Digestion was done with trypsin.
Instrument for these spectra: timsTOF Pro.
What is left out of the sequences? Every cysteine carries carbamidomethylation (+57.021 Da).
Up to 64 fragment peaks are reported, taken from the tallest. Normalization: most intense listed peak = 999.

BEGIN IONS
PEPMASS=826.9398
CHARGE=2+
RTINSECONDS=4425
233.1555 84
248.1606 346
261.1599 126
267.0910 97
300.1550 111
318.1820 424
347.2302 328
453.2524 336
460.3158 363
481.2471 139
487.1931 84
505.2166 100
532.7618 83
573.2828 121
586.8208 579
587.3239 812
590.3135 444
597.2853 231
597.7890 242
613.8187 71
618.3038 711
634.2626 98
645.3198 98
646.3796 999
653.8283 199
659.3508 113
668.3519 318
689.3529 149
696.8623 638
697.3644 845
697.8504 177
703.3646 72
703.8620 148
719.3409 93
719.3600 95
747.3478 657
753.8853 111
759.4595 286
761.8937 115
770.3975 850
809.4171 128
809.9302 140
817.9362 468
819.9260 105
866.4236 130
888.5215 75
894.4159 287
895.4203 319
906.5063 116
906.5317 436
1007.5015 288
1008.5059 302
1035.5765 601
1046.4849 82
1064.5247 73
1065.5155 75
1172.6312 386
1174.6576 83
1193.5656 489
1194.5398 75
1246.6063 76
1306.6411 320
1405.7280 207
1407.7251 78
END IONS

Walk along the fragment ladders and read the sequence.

The precursor at m/z 826.9398, charge 2+, has a neutral mass of 1651.865 Da.

With water plus a proton (19.018) as the starting point, the y ladder from the C-terminus reads:
y2 248.1606: +229.1428 = a gap that fits K + T (order open)
y3 347.2302: +99.0696 = V
y4 460.3158: +113.0856 = L/I
y? 646.3796: +186.0638 = a gap that fits W, or A + D, or E + G (order open)
y? 759.4595: +113.0799 = L/I
y? 906.5317: +147.0722 = F
y? 1035.5765: +129.0448 = E
y? 1172.6312: +137.0547 = H
Beyond the last y ion, up to the whole peptide (MH+): 480.24 = residues left unassigned

In the b series, reading runs from the N-terminus and begins at a proton (1.007):
b2 261.1599: +260.1526 = a gap that fits F + L/I (order open)
b3 318.1820: +57.0221 = G
b4 481.2471: +163.0651 = Y
b5 618.3038: +137.0567 = H
b6 747.3478: +129.0440 = E
b7 894.4159: +147.0681 = F
b8 1007.5015: +113.0856 = L/I
b9 1064.5247: +57.0232 = G
b10 1193.5656: +129.0409 = E
b11 1306.6411: +113.0755 = L/I
b12 1405.7280: +99.0869 = V
Taking water and the last b ion from MH+ leaves 229.13 = a gap that fits K + T (order open)

Result: <260.1526>GYHEFLGELV<229.1428>, incomplete where a mass is shown. L is written for L/I.

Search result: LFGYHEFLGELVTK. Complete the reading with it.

260.1526: LF, 260.152 by calculation
229.1428: TK, 229.143 by calculation
Calculated mass 1651.861 Da; observed 1651.865 Da.

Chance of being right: 99%
Explained peaks:
y2	248.16
b2	261.16
LGE internal	300.16
b3	318.18
y3	347.23
a4	453.25
y4	460.32
b4	481.25
GYHE internal	487.19
FGYH internal	505.22
b9(2+)	532.76
y10(2+)	586.82
y10(2+) M+1	587.32
a5	590.31
b10(2+)	597.29
b10(2+) M+1	597.79
b5	618.30
y6	646.38
b11(2+)	653.83
y11-H2O(2+)	659.35
y11(2+)	668.35
y12(2+)	696.86
y12(2+) M+1	697.36
b12(2+)	703.36
b6	747.35
b13(2+)	753.89
y7	759.46
y13-NH3(2+)	761.89
y13(2+)	770.40
parent-H2O(2+)	817.94
a7	866.42
y8-H2O	888.52
b7	894.42
b7 M+1	895.42
y8	906.53
b8	1007.50
b8 M+1	1008.51
y9	1035.58
b9	1064.52
y10	1172.63
b10	1193.57
b11	1306.64
b12	1405.73